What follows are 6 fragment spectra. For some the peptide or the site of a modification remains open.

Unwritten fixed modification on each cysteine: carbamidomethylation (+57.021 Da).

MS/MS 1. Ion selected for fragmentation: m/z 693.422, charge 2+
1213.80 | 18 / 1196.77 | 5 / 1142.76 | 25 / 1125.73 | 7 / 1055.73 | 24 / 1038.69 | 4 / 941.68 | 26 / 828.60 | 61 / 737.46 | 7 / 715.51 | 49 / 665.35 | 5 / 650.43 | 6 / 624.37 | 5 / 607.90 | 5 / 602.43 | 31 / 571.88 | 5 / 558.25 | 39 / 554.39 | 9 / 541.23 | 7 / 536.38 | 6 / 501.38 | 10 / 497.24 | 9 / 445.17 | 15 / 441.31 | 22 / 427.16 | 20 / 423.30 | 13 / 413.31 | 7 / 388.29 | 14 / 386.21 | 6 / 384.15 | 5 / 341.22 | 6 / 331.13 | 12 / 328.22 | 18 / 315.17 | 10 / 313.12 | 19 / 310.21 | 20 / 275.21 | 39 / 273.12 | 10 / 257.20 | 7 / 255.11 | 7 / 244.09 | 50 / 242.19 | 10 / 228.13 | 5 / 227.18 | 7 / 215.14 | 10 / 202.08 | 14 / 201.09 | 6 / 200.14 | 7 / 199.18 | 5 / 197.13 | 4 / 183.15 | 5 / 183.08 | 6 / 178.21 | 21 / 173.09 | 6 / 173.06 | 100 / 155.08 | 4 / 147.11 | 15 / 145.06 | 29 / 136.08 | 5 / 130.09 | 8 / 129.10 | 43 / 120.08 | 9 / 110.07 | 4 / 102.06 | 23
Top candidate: [+42.0106]-EASNLLLTLIKK selected as M+1
Posterior probability: 85%
Explained intensity: 51%
Bonds covered: 11 of 11
Interpreted peaks:
1213.80 | 18 y(11) / 1196.77 | 5 y(11)-NH3 / 1142.76 | 25 y(10) / 1125.73 | 7 y(10)-NH3 / 1055.73 | 24 y(9) / 1038.69 | 4 y(9)-NH3 / 941.68 | 26 y(8) / 828.60 | 61 y(7) / 737.46 | 7 ? / 715.51 | 49 y(6) / 665.35 | 5 ? / 650.43 | 6 ? / 624.37 | 5 ? / 607.90 | 5 ? / 602.43 | 31 y(5) / 571.88 | 5 y(10)^2 / 558.25 | 39 ? / 554.39 | 9 ? / 541.23 | 7 ? / 536.38 | 6 ? / 501.38 | 10 y(4) / 497.24 | 9 ? / 445.17 | 15 ? / 441.31 | 22 int. LLLT / 427.16 | 20 ? / 423.30 | 13 ? / 413.31 | 7 ? / 388.29 | 14 y(3) / 386.21 | 6 int. ASNL / 384.15 | 5 ? / 341.22 | 6 int. NLL / 331.13 | 12 ? / 328.22 | 18 int. LLT / 315.17 | 10 int. SNL / 313.12 | 19 ? / 310.21 | 20 int. LLT-H2O / 275.21 | 39 y(2) / 273.12 | 10 int. ASN / 257.20 | 7 y(2)-H2O / 255.11 | 7 int. ASN-H2O / 244.09 | 50 ? / 242.19 | 10 ? / 228.13 | 5 ? / 227.18 | 7 ? / 215.14 | 10 ? / 202.08 | 14 ? / 201.09 | 6 ? / 200.14 | 7 ? / 199.18 | 5 ? / 197.13 | 4 ? / 183.15 | 5 ? / 183.08 | 6 ? / 178.21 | 21 ? / 173.09 | 6 ? / 173.06 | 100 ? / 155.08 | 4 ? / 147.11 | 15 y(1) / 145.06 | 29 ? / 136.08 | 5 ? / 130.09 | 8 y(1)-NH3 / 129.10 | 43 y(1)-H2O / 120.08 | 9 ? / 110.07 | 4 ? / 102.06 | 23 Imm-E

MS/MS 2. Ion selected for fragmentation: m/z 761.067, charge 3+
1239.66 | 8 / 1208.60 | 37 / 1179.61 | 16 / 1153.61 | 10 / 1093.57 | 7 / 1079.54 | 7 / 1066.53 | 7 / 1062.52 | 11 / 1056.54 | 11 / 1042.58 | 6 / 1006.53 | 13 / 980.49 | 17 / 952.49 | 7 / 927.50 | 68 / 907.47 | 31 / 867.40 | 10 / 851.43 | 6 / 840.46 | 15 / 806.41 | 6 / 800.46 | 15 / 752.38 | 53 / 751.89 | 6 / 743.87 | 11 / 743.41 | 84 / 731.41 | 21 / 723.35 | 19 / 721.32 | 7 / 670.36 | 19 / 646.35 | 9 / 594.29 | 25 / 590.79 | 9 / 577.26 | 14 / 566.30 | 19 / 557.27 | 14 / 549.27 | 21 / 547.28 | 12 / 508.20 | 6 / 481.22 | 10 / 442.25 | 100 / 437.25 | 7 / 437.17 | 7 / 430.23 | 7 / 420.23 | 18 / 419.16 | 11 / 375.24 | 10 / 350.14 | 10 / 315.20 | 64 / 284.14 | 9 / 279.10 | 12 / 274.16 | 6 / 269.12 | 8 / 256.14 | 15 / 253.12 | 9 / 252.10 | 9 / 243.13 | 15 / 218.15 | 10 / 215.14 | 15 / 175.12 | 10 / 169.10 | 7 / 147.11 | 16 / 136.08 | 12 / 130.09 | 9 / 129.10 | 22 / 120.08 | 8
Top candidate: unidentified

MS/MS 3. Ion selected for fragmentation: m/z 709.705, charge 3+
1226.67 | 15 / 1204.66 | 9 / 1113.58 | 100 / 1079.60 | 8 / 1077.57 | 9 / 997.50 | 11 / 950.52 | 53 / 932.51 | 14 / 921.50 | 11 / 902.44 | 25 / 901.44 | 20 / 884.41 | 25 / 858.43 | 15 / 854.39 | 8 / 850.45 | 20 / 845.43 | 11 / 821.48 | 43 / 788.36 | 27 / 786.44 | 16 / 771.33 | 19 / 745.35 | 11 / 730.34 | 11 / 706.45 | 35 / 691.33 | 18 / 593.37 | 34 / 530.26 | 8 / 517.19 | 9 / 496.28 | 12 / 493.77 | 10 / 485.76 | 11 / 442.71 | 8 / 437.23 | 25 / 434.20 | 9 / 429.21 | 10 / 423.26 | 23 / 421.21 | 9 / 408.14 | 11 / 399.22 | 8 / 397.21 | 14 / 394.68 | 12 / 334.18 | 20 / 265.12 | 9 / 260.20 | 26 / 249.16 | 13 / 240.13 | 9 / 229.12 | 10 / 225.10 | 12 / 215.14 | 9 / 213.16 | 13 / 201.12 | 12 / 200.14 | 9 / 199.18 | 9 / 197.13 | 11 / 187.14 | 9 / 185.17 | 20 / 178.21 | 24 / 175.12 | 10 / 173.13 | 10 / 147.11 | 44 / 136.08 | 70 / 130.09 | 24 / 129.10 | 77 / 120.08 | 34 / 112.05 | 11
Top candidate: [+42.0106]-KKDDSGN[+0.9840]LLYEDIGLYIK
Posterior probability: 90%
Explained intensity: 51%
Bonds covered: 9 of 17
Interpreted peaks:
1226.67 | 15 y(10) / 1204.66 | 9 ? / 1113.58 | 100 y(9) / 1079.60 | 8 ? / 1077.57 | 9 ? / 997.50 | 11 ? / 950.52 | 53 y(8) / 932.51 | 14 y(8)-H2O / 921.50 | 11 ? / 902.44 | 25 ? / 901.44 | 20 ? / 884.41 | 25 ? / 858.43 | 15 ? / 854.39 | 8 ? / 850.45 | 20 ? / 845.43 | 11 ? / 821.48 | 43 y(7) / 788.36 | 27 ? / 786.44 | 16 ? / 771.33 | 19 ? / 745.35 | 11 ? / 730.34 | 11 ? / 706.45 | 35 y(6) / 691.33 | 18 ? / 593.37 | 34 y(5) / 530.26 | 8 ? / 517.19 | 9 ? / 496.28 | 12 ? / 493.77 | 10 ? / 485.76 | 11 ? / 442.71 | 8 ? / 437.23 | 25 ? / 434.20 | 9 ? / 429.21 | 10 ? / 423.26 | 23 y(3) / 421.21 | 9 ? / 408.14 | 11 int. YED / 399.22 | 8 int. GN[+0.9840]LL / 397.21 | 14 b(3)-NH3 / 394.68 | 12 ? / 334.18 | 20 int. GLY / 265.12 | 9 ? / 260.20 | 26 y(2) / 249.16 | 13 ? / 240.13 | 9 ? / 229.12 | 10 int. N[+0.9840]L / 225.10 | 12 ? / 215.14 | 9 ? / 213.16 | 13 ? / 201.12 | 12 int. N[+0.9840]L-CO / 200.14 | 9 ? / 199.18 | 9 ? / 197.13 | 11 ? / 187.14 | 9 ? / 185.17 | 20 ? / 178.21 | 24 ? / 175.12 | 10 ? / 173.13 | 10 ? / 147.11 | 44 y(1) / 136.08 | 70 Imm-Y / 130.09 | 24 y(1)-NH3 / 129.10 | 77 y(1)-H2O / 120.08 | 34 ? / 112.05 | 11 ?

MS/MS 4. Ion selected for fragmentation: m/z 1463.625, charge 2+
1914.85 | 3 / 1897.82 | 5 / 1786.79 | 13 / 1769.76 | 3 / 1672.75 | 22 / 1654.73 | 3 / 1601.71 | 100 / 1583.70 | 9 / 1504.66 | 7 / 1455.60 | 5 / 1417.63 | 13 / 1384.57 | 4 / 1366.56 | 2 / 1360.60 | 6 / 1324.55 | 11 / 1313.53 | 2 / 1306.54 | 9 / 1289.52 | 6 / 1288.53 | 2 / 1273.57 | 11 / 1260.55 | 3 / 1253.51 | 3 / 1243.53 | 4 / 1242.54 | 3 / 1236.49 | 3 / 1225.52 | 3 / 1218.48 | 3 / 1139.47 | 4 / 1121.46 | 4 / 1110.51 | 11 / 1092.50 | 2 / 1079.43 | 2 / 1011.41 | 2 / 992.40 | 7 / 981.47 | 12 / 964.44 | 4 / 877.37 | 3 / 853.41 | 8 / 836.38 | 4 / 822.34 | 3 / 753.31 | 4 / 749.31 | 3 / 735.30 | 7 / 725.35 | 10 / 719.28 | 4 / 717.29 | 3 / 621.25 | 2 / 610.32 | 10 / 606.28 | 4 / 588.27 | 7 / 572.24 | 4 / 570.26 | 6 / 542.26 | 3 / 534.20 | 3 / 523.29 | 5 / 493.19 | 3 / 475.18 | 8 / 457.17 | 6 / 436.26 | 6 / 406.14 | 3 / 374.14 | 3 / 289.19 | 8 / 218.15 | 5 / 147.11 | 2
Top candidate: EFDTLM[+15.9949]SGNQNAPSGSYEQQDSSFAAK selected as M+1
Posterior probability: 99%
Explained intensity: 83%
Bonds covered: 21 of 26
Interpreted peaks:
1914.85 | 3 y(18) / 1897.82 | 5 y(18)-NH3 / 1786.79 | 13 y(17) / 1769.76 | 3 y(17)-NH3 / 1672.75 | 22 y(16) / 1654.73 | 3 y(16)-H2O / 1601.71 | 100 y(15) / 1583.70 | 9 y(15)-H2O / 1504.66 | 7 y(14) / 1455.60 | 5 ? / 1417.63 | 13 y(13) / 1384.57 | 4 ? / 1366.56 | 2 ? / 1360.60 | 6 y(12) / 1324.55 | 11 b(12) / 1313.53 | 2 ? / 1306.54 | 9 b(12)-H2O / 1289.52 | 6 ? / 1288.53 | 2 ? / 1273.57 | 11 y(11) / 1260.55 | 3 b(12)-CH4SO / 1253.51 | 3 b(11) / 1243.53 | 4 ? / 1242.54 | 3 ? / 1236.49 | 3 b(11)-NH3 / 1225.52 | 3 a(11) / 1218.48 | 3 ? / 1139.47 | 4 b(10) / 1121.46 | 4 b(10)-H2O / 1110.51 | 11 y(10) / 1092.50 | 2 y(10)-H2O / 1079.43 | 2 ? / 1011.41 | 2 b(9) / 992.40 | 7 ? / 981.47 | 12 y(9) / 964.44 | 4 y(9)-NH3 / 877.37 | 3 ? / 853.41 | 8 y(8) / 836.38 | 4 y(8)-NH3 / 822.34 | 3 b(7)-H2O / 753.31 | 4 b(6) / 749.31 | 3 ? / 735.30 | 7 b(6)-H2O / 725.35 | 10 y(7) / 719.28 | 4 ? / 717.29 | 3 ? / 621.25 | 2 int. PSGSYE / 610.32 | 10 y(6) / 606.28 | 4 b(5) / 588.27 | 7 b(5)-H2O / 572.24 | 4 ? / 570.26 | 6 ? / 542.26 | 3 ? / 534.20 | 3 ? / 523.29 | 5 y(5) / 493.19 | 3 b(4) / 475.18 | 8 b(4)-H2O / 457.17 | 6 ? / 436.26 | 6 y(4) / 406.14 | 3 int. M[+15.9949]SGN / 374.14 | 3 b(3)-H2O / 289.19 | 8 y(3) / 218.15 | 5 y(2) / 147.11 | 2 y(1)

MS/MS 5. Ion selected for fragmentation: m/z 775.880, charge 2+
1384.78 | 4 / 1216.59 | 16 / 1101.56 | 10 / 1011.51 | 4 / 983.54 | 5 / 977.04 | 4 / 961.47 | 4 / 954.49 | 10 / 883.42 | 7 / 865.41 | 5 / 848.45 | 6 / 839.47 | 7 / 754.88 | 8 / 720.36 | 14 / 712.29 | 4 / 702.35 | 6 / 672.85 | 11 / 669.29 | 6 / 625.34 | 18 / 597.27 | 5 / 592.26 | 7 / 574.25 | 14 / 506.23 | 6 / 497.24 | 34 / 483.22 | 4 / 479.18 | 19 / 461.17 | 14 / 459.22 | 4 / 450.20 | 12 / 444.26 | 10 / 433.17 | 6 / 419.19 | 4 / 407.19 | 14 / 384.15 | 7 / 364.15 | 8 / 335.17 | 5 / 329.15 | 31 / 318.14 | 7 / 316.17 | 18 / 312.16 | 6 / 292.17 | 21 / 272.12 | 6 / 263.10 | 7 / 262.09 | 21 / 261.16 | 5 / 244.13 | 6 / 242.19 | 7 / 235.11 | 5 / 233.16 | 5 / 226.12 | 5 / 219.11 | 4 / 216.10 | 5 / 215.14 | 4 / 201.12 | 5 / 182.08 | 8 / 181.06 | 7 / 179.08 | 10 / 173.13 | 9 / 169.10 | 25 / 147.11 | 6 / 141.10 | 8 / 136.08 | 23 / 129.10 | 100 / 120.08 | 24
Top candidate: [+42.0106]-YKDFDTLKPAFY selected as M+1
Posterior probability: 90%
Explained intensity: 36%
Bonds covered: 9 of 11
Interpreted peaks:
1384.78 | 4 ? / 1216.59 | 16 y(10) / 1101.56 | 10 y(9) / 1011.51 | 4 ? / 983.54 | 5 ? / 977.04 | 4 ? / 961.47 | 4 ? / 954.49 | 10 y(8) / 883.42 | 7 ? / 865.41 | 5 ? / 848.45 | 6 ? / 839.47 | 7 y(7) / 754.88 | 8 ? / 720.36 | 14 ? / 712.29 | 4 ? / 702.35 | 6 ? / 672.85 | 11 y(11)^2 / 669.29 | 6 ? / 625.34 | 18 y(5) / 597.27 | 5 ? / 592.26 | 7 ? / 574.25 | 14 ? / 506.23 | 6 int. KDFD / 497.24 | 34 y(4) / 483.22 | 4 ? / 479.18 | 19 int. DFDT / 461.17 | 14 ? / 459.22 | 4 ? / 450.20 | 12 ? / 444.26 | 10 int. KPAF / 433.17 | 6 ? / 419.19 | 4 ? / 407.19 | 14 ? / 384.15 | 7 ? / 364.15 | 8 int. FDT / 335.17 | 5 ? / 329.15 | 31 y(2) / 318.14 | 7 ? / 316.17 | 18 b(2)-H2O / 312.16 | 6 ? / 292.17 | 21 ? / 272.12 | 6 ? / 263.10 | 7 ? / 262.09 | 21 ? / 261.16 | 5 ? / 244.13 | 6 ? / 242.19 | 7 ? / 235.11 | 5 ? / 233.16 | 5 ? / 226.12 | 5 ? / 219.11 | 4 ? / 216.10 | 5 ? / 215.14 | 4 ? / 201.12 | 5 ? / 182.08 | 8 y(1) / 181.06 | 7 ? / 179.08 | 10 ? / 173.13 | 9 ? / 169.10 | 25 ? / 147.11 | 6 ? / 141.10 | 8 ? / 136.08 | 23 Imm-Y / 129.10 | 100 ? / 120.08 | 24 Imm-F

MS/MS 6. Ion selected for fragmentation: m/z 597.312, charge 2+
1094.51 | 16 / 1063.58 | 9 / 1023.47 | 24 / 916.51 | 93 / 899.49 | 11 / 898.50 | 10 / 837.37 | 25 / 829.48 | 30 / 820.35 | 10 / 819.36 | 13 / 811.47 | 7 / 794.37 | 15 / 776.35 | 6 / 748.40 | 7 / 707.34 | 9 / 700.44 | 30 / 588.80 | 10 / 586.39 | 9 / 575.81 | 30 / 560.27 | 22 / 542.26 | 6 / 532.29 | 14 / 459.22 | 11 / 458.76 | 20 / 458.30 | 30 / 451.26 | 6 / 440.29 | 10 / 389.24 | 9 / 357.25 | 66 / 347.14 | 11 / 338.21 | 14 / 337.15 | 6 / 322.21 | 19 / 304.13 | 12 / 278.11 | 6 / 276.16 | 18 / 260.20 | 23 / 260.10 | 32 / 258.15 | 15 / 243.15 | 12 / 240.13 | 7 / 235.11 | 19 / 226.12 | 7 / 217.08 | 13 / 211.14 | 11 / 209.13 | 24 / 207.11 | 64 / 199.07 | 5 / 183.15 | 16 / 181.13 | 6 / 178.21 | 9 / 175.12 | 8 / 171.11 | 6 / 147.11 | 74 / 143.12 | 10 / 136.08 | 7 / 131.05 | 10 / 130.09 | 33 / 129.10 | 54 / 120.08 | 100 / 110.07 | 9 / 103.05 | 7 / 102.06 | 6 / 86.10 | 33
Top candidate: [+42.0106]-SFSENKTPIK selected as M+1
Posterior probability: 90%
Explained intensity: 64%
Bonds covered: 9 of 9
Interpreted peaks:
1094.51 | 16 ? / 1063.58 | 9 y(9) / 1023.47 | 24 ? / 916.51 | 93 y(8) / 899.49 | 11 y(8)-NH3 / 898.50 | 10 y(8)-H2O / 837.37 | 25 ? / 829.48 | 30 y(7) / 820.35 | 10 ? / 819.36 | 13 ? / 811.47 | 7 y(7)-H2O / 794.37 | 15 ? / 776.35 | 6 ? / 748.40 | 7 ? / 707.34 | 9 ? / 700.44 | 30 y(6) / 588.80 | 10 ? / 586.39 | 9 y(5) / 575.81 | 30 ? / 560.27 | 22 ? / 542.26 | 6 ? / 532.29 | 14 y(9)^2 / 459.22 | 11 int. SENK / 458.76 | 20 y(8)^2 / 458.30 | 30 y(4) / 451.26 | 6 ? / 440.29 | 10 y(4)-H2O / 389.24 | 9 ? / 357.25 | 66 y(3) / 347.14 | 11 ? / 338.21 | 14 ? / 337.15 | 6 ? / 322.21 | 19 ? / 304.13 | 12 ? / 278.11 | 6 ? / 276.16 | 18 ? / 260.20 | 23 y(2) / 260.10 | 32 ? / 258.15 | 15 ? / 243.15 | 12 int. NK / 240.13 | 7 ? / 235.11 | 19 int. FS / 226.12 | 7 ? / 217.08 | 13 int. SE / 211.14 | 11 int. PI / 209.13 | 24 ? / 207.11 | 64 int. FS-CO / 199.07 | 5 int. SE-H2O / 183.15 | 16 int. PI-CO / 181.13 | 6 ? / 178.21 | 9 ? / 175.12 | 8 ? / 171.11 | 6 ? / 147.11 | 74 y(1) / 143.12 | 10 ? / 136.08 | 7 ? / 131.05 | 10 ? / 130.09 | 33 y(1)-NH3 / 129.10 | 54 y(1)-H2O / 120.08 | 100 Imm-F / 110.07 | 9 ? / 103.05 | 7 ? / 102.06 | 6 a(1) / 86.10 | 33 Imm-L/I

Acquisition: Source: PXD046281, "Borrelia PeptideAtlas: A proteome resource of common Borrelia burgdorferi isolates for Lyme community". Organism(s): Borreliella burgdorferi.